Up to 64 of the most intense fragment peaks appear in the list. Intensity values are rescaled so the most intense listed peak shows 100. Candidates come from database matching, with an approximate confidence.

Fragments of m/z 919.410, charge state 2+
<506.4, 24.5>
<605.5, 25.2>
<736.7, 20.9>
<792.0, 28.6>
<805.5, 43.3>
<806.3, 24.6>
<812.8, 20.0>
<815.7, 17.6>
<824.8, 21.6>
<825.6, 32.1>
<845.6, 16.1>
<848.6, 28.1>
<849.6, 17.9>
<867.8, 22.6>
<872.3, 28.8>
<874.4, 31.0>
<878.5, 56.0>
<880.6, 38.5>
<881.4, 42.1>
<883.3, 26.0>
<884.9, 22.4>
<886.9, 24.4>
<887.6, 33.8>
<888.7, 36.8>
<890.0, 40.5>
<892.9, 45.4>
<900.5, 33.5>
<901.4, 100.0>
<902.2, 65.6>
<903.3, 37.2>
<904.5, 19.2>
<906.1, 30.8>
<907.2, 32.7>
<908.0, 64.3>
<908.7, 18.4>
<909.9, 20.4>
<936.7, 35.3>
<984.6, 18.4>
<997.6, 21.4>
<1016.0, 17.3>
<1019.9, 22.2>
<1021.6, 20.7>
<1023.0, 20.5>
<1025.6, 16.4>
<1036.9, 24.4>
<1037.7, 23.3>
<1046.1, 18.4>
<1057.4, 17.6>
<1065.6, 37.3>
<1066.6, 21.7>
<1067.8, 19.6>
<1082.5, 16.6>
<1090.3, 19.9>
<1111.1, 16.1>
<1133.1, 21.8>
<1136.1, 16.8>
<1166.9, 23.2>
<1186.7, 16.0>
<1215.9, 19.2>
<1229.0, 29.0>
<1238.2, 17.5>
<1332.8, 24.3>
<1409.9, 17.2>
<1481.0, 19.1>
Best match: DLEAGGETEMTVVDSER, 0.99
Theoretical neutral mass: 1836.8047 Da
Measured neutral mass: 1836.805 Da
Residues the ladder does not order: D1-E3, G5-E7, T11-V12, D14-R17
Marked peaks: y4 506.4, y5 605.5, y7 805.5, y8 936.7, y9 1065.6, y9 iso1 1066.6, y10 1166.9, b13 1332.8, y13 1409.9, y14 1481.0

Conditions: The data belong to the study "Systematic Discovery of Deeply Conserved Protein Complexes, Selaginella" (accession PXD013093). Sample source (organism): Selaginella moellendorffii. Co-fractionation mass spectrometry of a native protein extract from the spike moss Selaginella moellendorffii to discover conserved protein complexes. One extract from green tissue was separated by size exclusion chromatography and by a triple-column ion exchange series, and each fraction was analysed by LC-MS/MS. Protease: trypsin. Instrument used: Orbitrap Fusion Lumos. Fragment masses are of low resolution, good to about 0.5 m/z.